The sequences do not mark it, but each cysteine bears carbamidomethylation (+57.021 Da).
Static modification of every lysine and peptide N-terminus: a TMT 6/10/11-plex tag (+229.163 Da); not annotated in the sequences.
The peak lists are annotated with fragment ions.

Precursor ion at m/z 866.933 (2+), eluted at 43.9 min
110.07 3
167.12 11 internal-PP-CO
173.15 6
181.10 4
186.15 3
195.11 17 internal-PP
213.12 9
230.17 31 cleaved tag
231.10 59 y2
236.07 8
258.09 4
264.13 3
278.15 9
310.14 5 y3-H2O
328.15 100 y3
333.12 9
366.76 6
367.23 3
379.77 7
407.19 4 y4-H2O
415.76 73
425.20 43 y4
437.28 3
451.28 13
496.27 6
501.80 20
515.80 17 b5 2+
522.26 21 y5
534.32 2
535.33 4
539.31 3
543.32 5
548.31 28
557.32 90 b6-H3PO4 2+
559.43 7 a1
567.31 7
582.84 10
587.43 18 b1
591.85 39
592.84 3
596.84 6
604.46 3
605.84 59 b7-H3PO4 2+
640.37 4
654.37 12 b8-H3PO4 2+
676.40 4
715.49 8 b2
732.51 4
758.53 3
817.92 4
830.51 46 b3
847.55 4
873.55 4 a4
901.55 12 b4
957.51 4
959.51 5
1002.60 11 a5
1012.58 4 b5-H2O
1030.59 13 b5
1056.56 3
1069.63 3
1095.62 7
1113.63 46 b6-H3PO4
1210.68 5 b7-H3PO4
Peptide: KQDAET(+79.97)PPPPD
Assignment confidence: almost certain, 99%
Formula: C67[13C]8H120N15[15N]2O27P; Measured neutral mass: 1731.851 Da

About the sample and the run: The biological material was derived from Homo sapiens. The sample: strain: HuCCT1; material: biliary tract cancer cells; extract: IMAC phosphopeptide enrichment. The digestion used trypsin. Instrument of acquisition: Q Exactive.